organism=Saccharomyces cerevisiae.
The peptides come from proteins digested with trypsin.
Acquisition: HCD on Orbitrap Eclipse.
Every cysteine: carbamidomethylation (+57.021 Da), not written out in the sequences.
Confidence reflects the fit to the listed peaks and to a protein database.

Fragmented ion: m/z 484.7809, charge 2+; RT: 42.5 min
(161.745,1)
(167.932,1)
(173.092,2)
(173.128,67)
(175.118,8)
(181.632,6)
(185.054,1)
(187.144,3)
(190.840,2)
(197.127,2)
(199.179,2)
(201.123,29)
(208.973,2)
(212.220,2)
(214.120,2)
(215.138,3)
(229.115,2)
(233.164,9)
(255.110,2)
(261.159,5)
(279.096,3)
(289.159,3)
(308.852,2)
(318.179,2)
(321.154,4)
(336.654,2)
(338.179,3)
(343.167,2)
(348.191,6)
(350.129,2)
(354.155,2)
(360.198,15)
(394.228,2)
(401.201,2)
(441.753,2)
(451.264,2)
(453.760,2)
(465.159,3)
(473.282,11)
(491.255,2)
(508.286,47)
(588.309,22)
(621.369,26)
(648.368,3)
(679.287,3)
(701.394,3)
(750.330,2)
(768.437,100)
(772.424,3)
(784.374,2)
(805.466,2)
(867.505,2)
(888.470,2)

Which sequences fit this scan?
TVFLGIYR
Estimated probability: 0.99

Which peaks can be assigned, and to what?
175.118 is y1, 338.179 is y2, 451.264 is y3, 508.286 is y4, 621.369 is y5, 768.437 is y6, 867.505 is y7, 201.123 is b2, 348.191 is b3, 321.154 is y2-NH3, 491.255 is y4-NH3, 173.128 is a2, 233.164 is int FL-CO, 261.159 is int FL, 318.179 is int FLG

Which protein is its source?
Actin cytoskeleton-regulatory complex protein SLA1 (SLA1, P32790), residues 2 to 9.